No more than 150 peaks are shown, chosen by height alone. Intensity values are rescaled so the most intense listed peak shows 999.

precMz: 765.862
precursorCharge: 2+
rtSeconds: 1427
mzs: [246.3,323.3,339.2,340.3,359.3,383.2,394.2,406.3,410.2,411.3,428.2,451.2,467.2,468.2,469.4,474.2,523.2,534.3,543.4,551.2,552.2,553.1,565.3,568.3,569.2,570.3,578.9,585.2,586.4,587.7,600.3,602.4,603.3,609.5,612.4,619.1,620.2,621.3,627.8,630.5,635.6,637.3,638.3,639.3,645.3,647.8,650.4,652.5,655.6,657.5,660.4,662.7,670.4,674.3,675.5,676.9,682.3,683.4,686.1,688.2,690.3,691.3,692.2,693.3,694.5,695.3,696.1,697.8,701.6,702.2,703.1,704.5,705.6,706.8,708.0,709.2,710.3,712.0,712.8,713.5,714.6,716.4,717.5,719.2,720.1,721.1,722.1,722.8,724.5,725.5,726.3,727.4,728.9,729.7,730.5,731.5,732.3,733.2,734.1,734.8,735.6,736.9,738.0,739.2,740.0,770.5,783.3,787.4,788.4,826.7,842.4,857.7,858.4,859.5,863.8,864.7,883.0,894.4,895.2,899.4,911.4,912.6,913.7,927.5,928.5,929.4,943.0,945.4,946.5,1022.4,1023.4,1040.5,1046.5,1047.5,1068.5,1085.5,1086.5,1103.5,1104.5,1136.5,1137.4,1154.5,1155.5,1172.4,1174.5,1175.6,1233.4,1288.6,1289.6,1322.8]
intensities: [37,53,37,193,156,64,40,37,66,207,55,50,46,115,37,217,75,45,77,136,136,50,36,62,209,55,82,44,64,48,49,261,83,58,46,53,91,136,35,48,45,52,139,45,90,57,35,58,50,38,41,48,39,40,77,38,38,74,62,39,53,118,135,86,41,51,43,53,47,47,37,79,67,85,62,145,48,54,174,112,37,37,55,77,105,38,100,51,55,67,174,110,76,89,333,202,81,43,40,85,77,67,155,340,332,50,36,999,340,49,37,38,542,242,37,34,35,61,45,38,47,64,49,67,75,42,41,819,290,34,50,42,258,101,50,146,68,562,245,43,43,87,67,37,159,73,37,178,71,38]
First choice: QNNAGTSAGQQDIAR 0.99
Matched intensity: 52%; Bond coverage: 11 of 14; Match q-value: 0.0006; Source protein: Mannose/glucose ABC transporter, glucose-binding periplasmic protein (gtsA, Q88P38); Protein's organism: Pseudomonas putida; Observed mass: 1529.709 Da
Assigned peaks: y3 359.3, y4 474.2, y5 602.4, y6 730.5, y7 787.4, y8 858.4, y9 945.4, y10 1046.5, y11 1103.5, y12 1174.5, y13 1288.6, b4 428.2, b6 586.4, y9-H2O 927.5, y9-NH3 928.5, y11-H2O 1085.5, y12-H2O++ 578.9, b3-H2O 339.2, b4-H2O 410.2, b4-NH3 411.3, b5-H2O 467.2, b5-NH3 468.2, b6-H2O 568.3, b6-NH3 569.2, b8-H2O 726.3, b9-H2O 783.3, b10-H2O 911.4, b11-NH3 1040.5, b12-H2O 1154.5, a7 or y13++ 645.3, b5-NH3 13C 469.4, b6-NH3 13C 570.3, y5 13C 603.3, y6 13C 731.5, y7 13C 788.4, y8 13C 859.5, y9 13C 946.5, y10 13C 1047.5, y11 13C 1104.5, y12 13C 1175.6, y13 13C 1289.6

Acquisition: The sample originates from Pseudomonas putida KT2440. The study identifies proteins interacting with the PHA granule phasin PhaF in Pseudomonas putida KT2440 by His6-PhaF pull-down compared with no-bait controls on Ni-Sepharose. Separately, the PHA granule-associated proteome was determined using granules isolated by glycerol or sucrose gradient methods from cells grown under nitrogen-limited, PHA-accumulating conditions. Conditions of this sample: strain: KT2440; material: PHA granules; medium: M63 nitrogen-limited minimal medium with 15 mM sodium octanoate; time: 24 hours; extract: sucrose gradient granule isolation. Digestion was done with trypsin. MS/MS on LTQ Orbitrap Velos, fragmentation by CID. The fragment scans are low resolution (about ±0.5 m/z).